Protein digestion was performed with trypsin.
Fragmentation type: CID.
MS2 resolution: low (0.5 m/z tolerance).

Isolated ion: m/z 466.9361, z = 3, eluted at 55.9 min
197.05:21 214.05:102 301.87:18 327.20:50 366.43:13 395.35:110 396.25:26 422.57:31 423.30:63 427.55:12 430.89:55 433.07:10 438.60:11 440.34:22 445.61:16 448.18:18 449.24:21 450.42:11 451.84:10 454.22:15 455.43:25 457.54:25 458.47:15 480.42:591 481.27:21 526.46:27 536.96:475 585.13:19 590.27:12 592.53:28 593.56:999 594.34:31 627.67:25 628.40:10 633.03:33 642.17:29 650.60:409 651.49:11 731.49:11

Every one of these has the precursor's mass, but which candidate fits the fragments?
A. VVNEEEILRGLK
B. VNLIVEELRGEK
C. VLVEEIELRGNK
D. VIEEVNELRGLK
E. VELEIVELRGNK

B, sequence VNLIVEELRGEK.

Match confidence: confident, 99%
What each peak is: 430.89 (y7++) | 480.42 (y8++) | 536.96 (y9++) | 593.56 (y10++) | 650.60 (y11++) | 214.05 (b2) | 327.20 (b3) | 440.34 (b4) | 197.05 (b2-NH3) | 423.30 (b4-NH3)